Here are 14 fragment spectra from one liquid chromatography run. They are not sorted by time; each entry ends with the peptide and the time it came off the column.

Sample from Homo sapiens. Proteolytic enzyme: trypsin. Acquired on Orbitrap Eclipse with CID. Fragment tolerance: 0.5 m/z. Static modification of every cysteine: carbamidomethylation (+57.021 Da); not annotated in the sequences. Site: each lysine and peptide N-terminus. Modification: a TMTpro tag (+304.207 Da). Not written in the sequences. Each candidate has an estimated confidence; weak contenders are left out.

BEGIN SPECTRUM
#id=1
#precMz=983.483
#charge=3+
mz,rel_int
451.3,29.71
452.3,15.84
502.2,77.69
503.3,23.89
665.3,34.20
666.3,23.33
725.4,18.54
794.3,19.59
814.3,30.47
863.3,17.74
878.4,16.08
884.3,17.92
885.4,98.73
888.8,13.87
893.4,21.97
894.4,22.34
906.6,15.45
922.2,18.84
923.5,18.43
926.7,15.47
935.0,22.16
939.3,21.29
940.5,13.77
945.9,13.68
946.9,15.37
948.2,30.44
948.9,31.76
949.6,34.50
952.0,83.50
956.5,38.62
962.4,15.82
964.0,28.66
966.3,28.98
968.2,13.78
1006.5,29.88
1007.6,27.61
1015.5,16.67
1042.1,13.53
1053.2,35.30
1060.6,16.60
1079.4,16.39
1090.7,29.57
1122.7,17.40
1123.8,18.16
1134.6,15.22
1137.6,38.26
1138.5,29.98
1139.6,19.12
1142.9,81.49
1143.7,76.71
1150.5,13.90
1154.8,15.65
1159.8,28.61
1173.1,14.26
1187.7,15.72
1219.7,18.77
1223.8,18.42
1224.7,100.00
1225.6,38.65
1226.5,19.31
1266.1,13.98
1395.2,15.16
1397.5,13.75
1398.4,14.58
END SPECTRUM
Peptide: FLCPAIMSPSLFNLMQEYPDDR (0.99)
Assignments: y4 = 502.2, y5 = 665.3, y6 = 794.3, y7 = 922.2, y8 = 1053.2, y13++ = 814.3, y15++ = 906.6, b3 = 725.4, b5 = 893.4, b6 = 1006.5, b7 = 1137.6, b14++ = 948.9, b17++ = 1142.9, y4 M+1 = 503.3, b7 M+1 = 1138.5
RT (min): 111.4

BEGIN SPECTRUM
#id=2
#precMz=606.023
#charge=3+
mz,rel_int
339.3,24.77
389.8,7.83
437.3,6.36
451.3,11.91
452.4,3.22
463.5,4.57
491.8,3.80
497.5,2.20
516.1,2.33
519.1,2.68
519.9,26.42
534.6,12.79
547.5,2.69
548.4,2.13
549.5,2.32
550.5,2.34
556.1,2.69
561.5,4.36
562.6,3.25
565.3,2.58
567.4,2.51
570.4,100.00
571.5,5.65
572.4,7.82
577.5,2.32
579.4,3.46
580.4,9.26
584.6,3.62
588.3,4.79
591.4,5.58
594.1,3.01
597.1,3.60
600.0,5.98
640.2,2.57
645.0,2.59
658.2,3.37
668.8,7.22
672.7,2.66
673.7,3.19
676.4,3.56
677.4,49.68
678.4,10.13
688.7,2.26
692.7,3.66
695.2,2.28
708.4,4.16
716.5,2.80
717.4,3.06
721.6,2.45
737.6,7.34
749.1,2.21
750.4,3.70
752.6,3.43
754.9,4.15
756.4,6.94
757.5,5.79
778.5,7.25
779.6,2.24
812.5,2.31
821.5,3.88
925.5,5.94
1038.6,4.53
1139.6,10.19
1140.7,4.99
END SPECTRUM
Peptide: FSLCILTPEK (0.99)
Assignments: y1 = 451.3, y2 = 580.4, y3 = 677.4, y3++ = 339.3, y4 = 778.5, b4 = 812.5, b5 = 925.5, b6 = 1038.6, b6++ = 519.9, b7 = 1139.6, b7++ = 570.4, y3 M+1 = 678.4, y4 M+1 = 779.6, b7 M+1 = 1140.7
RT (min): 82.0

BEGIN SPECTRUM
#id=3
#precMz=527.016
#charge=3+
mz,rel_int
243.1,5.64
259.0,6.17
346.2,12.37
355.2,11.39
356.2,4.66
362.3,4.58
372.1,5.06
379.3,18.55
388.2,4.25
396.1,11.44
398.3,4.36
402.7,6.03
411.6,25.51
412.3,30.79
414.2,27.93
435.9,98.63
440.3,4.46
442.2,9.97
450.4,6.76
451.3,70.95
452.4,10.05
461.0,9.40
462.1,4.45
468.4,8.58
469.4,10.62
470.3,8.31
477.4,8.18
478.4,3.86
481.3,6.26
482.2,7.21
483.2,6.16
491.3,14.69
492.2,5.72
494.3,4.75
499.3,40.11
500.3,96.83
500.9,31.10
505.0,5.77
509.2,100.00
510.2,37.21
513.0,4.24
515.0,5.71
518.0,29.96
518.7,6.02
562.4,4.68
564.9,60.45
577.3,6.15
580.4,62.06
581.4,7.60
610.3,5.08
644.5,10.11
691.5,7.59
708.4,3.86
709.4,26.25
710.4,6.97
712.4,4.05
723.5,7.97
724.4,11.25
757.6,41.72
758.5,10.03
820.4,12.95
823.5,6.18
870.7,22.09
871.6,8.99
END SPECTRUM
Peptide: ILLLLEEK (0.99)
Assignments: y1 = 451.3, y2 = 580.4, y3 = 709.4, y3++ = 355.2, y4++ = 411.6, y5++ = 468.4, b3 = 644.5, b4 = 757.6, b4++ = 379.3, b5 = 870.7, b5++ = 435.9, b6++ = 500.3, b7++ = 564.9, y2-H2O = 562.4, y3-H2O = 691.5, y1 M+1 = 452.4, y3 M+1 = 710.4, b4 M+1 = 758.5, b5 M+1 = 871.6
RT (min): 96.8

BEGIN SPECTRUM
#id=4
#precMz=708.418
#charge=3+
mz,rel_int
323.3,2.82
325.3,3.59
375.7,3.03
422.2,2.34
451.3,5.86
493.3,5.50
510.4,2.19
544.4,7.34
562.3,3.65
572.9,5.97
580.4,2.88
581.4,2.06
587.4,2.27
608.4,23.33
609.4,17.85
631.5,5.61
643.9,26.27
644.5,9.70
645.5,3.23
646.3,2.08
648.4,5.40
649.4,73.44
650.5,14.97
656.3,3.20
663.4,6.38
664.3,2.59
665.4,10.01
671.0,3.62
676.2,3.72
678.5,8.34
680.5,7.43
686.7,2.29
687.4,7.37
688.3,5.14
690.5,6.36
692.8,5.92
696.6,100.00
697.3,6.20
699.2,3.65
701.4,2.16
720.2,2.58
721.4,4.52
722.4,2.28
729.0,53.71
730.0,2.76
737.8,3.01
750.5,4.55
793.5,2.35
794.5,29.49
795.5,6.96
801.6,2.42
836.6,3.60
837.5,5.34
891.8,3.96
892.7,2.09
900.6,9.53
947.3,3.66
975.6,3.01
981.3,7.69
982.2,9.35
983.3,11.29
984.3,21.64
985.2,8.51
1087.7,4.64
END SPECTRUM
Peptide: VQVYPPVGAASTPTK (0.99)
Assignments: y1 = 451.3, y3 = 649.4, y4 = 750.5, y5 = 837.5, y11++ = 665.4, b4 = 794.5, b7 = 1087.7, b10++ = 643.9, b11-H2O++ = 678.5, b12-H2O++ = 729.0, y3 M+1 = 650.5, b4 M+1 = 795.5
RT (min): 58.0

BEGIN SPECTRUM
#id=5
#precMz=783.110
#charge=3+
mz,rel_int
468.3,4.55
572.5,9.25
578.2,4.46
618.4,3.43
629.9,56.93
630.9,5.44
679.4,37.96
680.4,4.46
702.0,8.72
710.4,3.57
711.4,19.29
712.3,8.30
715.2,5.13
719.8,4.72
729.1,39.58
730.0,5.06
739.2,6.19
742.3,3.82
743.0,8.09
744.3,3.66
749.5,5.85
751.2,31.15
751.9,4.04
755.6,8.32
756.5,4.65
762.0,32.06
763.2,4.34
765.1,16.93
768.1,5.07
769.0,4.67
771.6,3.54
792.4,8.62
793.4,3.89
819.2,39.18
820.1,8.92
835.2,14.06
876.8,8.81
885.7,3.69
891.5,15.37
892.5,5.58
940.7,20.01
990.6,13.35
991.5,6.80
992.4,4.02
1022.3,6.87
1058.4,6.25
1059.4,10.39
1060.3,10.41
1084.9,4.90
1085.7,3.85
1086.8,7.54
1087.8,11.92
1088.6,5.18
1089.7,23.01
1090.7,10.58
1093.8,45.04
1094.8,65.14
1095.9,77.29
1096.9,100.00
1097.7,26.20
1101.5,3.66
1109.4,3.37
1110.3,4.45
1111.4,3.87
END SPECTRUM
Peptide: YGADKDVVVLTSSQTR (0.99)
Assignments: y5 = 578.2, y6 = 679.4, y7 = 792.4, y8 = 891.5, y9 = 990.6, y10 = 1089.7, y12++ = 819.2, y15++ = 940.7, b1 = 468.3, b4 = 711.4, b5++ = 572.5, b6++ = 629.9, b8++ = 729.1, b10++ = 835.2, b11++ = 885.7, y13++ or b11-H2O++ = 876.8, y6 M+1 = 680.4, b4 M+1 = 712.3, y7 M+1 = 793.4, y8 M+1 = 892.5, y9 M+1 = 991.5, y10 M+1 = 1090.7
RT (min): 54.3

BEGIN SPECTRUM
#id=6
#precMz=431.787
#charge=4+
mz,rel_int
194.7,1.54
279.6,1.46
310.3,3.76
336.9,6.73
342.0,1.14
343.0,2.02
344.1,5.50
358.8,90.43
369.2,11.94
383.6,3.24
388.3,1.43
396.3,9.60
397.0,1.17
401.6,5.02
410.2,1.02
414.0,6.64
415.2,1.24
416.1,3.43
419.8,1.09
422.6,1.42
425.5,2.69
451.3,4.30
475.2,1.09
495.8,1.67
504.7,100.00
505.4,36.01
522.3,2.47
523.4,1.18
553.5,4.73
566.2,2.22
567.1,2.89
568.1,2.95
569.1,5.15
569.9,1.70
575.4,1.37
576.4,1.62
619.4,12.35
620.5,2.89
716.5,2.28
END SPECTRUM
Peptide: LSAKPPAK (0.99)
Assignments: y1 = 451.3, y2 = 522.3, y3 = 619.4, y3++ = 310.3, y4 = 716.5, y4++ = 358.8, b4++ = 504.7, b5++ = 553.5, y3 M+1 = 620.5
RT (min): 41.6

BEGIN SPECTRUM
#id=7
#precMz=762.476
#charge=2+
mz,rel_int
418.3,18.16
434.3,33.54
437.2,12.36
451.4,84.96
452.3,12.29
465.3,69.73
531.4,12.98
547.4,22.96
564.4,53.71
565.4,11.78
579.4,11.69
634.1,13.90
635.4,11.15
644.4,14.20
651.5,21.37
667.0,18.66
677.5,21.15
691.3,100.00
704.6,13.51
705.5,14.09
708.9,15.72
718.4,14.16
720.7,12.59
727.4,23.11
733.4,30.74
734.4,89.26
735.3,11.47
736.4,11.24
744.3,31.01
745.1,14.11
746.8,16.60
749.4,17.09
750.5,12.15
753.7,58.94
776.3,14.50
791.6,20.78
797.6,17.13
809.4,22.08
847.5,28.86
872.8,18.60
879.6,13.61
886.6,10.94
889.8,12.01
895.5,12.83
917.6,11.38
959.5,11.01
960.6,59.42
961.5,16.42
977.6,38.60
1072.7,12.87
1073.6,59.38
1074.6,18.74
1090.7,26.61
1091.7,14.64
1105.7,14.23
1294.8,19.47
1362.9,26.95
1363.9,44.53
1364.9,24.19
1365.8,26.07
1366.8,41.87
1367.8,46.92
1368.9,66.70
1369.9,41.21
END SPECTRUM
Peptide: ELWNLLK (0.99)
Assignments: y1 = 451.4, y2 = 564.4, y3 = 677.5, y4 = 791.6, y5 = 977.6, y6 = 1090.7, b1 = 434.3, b2 = 547.4, b3 = 733.4, b4 = 847.5, b5 = 960.6, b6 = 1073.6, a3 = 705.5, prec-H2O++ = 753.7, y1 M+1 = 452.3, y2 M+1 = 565.4, b5 M+1 = 961.5, b6 M+1 = 1074.6, y6 M+1 = 1091.7
RT (min): 86.6

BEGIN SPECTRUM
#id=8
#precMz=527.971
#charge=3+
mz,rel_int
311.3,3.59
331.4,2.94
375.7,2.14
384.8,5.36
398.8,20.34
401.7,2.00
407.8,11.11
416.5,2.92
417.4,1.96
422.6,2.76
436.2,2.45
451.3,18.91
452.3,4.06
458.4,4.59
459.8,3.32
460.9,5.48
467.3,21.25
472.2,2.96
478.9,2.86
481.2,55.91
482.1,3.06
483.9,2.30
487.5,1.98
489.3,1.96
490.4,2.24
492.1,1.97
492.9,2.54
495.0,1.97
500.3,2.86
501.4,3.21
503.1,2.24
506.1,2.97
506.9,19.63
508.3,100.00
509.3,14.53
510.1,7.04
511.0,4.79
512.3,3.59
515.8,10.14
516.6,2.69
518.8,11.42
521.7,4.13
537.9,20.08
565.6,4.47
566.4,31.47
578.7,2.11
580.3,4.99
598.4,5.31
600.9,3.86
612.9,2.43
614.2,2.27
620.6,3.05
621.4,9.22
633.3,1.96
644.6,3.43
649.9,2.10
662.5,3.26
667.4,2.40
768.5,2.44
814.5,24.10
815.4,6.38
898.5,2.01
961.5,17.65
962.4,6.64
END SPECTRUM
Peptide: QFSM(ox)FLGK (0.98)
Assignments: y1 = 451.3, y2 = 508.3, y3 = 621.4, y4 = 768.5, y4++ = 384.8, y5++ = 458.4, b2 = 580.3, b3 = 667.4, b4 = 814.5, b4++ = 407.8, b5 = 961.5, b5++ = 481.2, b6++ = 537.9, b7++ = 566.4, y2-H2O = 490.4, b4-H2O++ = 398.8, y1 M+1 = 452.3, y2 M+1 = 509.3, b4 M+1 = 815.4, b5 M+1 = 962.4
RT (min): 67.7

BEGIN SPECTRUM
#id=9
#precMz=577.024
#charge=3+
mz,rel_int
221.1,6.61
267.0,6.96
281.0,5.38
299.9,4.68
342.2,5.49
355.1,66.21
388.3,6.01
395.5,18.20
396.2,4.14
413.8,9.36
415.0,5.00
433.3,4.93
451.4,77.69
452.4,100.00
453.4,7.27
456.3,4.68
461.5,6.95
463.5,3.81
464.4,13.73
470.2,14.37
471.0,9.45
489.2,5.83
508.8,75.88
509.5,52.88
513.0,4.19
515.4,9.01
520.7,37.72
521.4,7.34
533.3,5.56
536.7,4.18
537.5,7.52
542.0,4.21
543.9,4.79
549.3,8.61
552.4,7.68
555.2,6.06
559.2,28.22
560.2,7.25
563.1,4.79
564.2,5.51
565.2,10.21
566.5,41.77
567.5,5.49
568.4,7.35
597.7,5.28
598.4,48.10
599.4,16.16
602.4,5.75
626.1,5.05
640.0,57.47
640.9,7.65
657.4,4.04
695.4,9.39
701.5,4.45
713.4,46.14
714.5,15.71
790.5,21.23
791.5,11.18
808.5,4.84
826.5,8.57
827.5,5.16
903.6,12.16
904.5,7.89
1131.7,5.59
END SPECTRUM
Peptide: QFPILLDFK (0.99)
Assignments: y1 = 451.4, y2 = 598.4, y2++ = 299.9, y3 = 713.4, y4 = 826.5, y4++ = 413.8, y5++ = 470.2, b4 = 790.5, b4++ = 395.5, b5 = 903.6, b5++ = 452.4, b6++ = 508.8, b7 = 1131.7, b7++ = 566.5, b8++ = 640.0, y3-H2O = 695.4, y4-H2O = 808.5, a2 = 552.4, y2 M+1 = 599.4, y3 M+1 = 714.5, b4 M+1 = 791.5, y4 M+1 = 827.5, b5 M+1 = 904.5
RT (min): 93.9

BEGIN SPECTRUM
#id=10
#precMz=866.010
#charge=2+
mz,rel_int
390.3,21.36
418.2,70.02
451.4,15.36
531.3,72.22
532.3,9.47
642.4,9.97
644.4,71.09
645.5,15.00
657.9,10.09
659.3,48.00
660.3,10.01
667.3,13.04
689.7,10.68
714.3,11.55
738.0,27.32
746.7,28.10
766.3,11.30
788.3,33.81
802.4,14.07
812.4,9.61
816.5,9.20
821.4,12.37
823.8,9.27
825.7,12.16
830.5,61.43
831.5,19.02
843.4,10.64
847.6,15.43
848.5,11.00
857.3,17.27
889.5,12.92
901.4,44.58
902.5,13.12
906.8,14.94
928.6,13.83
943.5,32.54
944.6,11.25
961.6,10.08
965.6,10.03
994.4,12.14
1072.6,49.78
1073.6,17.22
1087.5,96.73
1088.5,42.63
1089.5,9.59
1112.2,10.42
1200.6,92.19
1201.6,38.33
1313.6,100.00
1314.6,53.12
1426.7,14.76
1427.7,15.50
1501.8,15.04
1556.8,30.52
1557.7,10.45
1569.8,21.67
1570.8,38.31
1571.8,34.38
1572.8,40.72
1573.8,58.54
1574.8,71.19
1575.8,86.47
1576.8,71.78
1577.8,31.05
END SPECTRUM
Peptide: LLLWLEQNLER (0.99)
Assignments: y5 = 659.3, y6 = 788.3, y7 = 901.4, y7++ = 451.4, y8 = 1087.5, y9 = 1200.6, y10 = 1313.6, b1 = 418.2, b2 = 531.3, b3 = 644.4, b4 = 830.5, b5 = 943.5, b6 = 1072.6, b9 = 1427.7, b10 = 1556.8, y5-NH3 = 642.4, b4-H2O = 812.4, a1 = 390.3, a4 = 802.4, prec-H2O++ = 857.3, b2 M+1 = 532.3, b3 M+1 = 645.5, y5 M+1 = 660.3, b4 M+1 = 831.5, y7 M+1 = 902.5, b5 M+1 = 944.6, b6 M+1 = 1073.6, y8 M+1 = 1088.5, y9 M+1 = 1201.6, b10 M+1 = 1557.7
RT (min): 113.9

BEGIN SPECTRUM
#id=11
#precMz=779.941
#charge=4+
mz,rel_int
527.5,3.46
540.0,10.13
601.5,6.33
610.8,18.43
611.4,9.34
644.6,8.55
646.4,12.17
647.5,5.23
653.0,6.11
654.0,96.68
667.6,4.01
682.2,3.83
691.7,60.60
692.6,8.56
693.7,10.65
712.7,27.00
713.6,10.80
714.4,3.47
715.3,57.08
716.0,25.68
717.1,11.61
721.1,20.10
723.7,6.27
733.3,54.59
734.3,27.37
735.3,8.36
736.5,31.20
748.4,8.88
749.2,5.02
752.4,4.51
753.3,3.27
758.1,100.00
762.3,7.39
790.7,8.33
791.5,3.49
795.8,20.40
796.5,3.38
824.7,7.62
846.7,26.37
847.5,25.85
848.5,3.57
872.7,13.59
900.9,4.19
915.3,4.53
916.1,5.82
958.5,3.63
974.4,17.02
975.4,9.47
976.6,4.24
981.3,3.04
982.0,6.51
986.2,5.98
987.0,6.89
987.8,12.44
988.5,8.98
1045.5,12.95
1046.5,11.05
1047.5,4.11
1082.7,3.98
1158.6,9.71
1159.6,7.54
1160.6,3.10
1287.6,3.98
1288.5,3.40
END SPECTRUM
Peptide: LLDKPEQFLHELAQIPNFAER (0.99)
Assignments: y6 = 733.3, y8 = 974.4, y9 = 1045.5, y10 = 1158.6, y11 = 1287.6, y11++ = 644.6, y12++ = 712.7, b3 = 646.4, b4++ = 540.0, b8++ = 790.7, b10+++ = 610.8, b11+++ = 654.0, b12+++ = 691.7, b14+++ = 758.1, b13+++ or y6-H2O = 715.3, b3 M+1 = 647.5, y6 M+1 = 734.3, y8 M+1 = 975.4, y10 M+1 = 1159.6, y11 M+1 = 1288.5
RT (min): 112.6

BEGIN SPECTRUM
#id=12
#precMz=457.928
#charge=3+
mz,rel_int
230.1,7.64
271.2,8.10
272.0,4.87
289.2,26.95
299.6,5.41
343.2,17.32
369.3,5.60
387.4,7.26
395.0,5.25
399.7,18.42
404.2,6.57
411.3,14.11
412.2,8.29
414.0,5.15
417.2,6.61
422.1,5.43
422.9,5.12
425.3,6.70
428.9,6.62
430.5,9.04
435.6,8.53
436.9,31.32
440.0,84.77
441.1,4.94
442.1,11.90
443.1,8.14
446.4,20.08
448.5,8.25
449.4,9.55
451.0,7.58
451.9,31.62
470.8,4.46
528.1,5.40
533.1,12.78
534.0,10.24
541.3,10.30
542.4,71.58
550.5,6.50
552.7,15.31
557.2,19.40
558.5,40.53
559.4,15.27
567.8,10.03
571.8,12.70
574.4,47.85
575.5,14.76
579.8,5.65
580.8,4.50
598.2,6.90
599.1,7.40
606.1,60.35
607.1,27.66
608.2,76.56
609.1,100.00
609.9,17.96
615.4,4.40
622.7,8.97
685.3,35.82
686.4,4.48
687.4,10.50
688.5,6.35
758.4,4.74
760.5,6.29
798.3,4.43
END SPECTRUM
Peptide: VGILSGHDNR (0.99)
Assignments: y2 = 289.2, y4 = 541.3, y5 = 598.2, y6 = 685.3, y6++ = 343.2, y7 = 798.3, y7++ = 399.7, b3 = 574.4, b4 = 687.4, b8++ = 542.4, y2-H2O or y4++ = 271.2, prec-H2O+++ = 451.9, b3 M+1 = 575.5, y6 M+1 = 686.4
RT (min): 37.8

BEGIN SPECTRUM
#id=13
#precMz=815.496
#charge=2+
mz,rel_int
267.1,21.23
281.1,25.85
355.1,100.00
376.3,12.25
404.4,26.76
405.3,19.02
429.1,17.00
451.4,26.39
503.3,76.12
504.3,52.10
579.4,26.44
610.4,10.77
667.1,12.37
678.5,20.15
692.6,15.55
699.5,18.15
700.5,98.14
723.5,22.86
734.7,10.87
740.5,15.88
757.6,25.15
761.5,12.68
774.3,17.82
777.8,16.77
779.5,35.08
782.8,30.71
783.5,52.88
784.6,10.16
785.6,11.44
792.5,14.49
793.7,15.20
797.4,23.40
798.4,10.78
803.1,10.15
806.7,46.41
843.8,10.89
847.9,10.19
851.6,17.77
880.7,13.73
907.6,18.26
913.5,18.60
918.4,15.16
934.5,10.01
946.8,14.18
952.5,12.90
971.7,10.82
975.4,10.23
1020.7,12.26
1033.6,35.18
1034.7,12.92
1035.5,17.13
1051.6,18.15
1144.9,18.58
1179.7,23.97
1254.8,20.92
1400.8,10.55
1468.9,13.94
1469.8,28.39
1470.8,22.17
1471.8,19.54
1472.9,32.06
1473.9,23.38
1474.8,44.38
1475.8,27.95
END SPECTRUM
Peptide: ASFLQTVQK (0.99)
Assignments: y1 = 451.4, y2 = 579.4, y3 = 678.5, y4 = 779.5, y5 = 907.6, y6 = 1020.7, y8 = 1254.8, b1 = 376.3, b3 = 610.4, b4 = 723.5, b5 = 851.6, b6 = 952.5, b7 = 1051.6, b8 = 1179.7, y4-H2O = 761.5, b6-H2O = 934.5, b7-H2O = 1033.6, prec-H2O++ = 806.7, b7-H2O M+1 = 1034.7
RT (min): 60.8

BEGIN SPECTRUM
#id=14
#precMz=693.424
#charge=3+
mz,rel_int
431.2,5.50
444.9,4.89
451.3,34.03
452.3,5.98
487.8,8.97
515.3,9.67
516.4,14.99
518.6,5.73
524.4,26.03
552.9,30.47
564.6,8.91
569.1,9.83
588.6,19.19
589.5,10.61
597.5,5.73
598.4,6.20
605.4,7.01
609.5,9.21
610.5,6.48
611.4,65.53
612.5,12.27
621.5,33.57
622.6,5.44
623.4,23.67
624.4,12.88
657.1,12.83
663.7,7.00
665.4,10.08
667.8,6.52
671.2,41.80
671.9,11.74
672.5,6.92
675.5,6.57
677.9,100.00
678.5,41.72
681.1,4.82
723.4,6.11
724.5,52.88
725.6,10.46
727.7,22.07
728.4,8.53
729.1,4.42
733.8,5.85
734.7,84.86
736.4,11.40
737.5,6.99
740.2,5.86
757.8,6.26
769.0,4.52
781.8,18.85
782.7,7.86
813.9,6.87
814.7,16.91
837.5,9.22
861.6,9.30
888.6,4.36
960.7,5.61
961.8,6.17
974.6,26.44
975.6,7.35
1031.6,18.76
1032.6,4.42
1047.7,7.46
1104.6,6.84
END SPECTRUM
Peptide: DIASGLIGPLIICK (0.99)
Assignments: y1 = 451.3, y2 = 611.4, y3 = 724.5, y4 = 837.5, y6 = 1047.7, y6++ = 524.4, y7 = 1104.6, y7++ = 552.9, y8++ = 609.5, b6 = 861.6, b7 = 974.6, b7++ = 487.8, b8 = 1031.6, b8++ = 516.4, b10++ = 621.5, b11++ = 677.9, b12++ = 734.7, b13++ = 814.7, b2-H2O = 515.3, y1 M+1 = 452.3, y2 M+1 = 612.5, y3 M+1 = 725.6, b7 M+1 = 975.6, b8 M+1 = 1032.6
RT (min): 92.5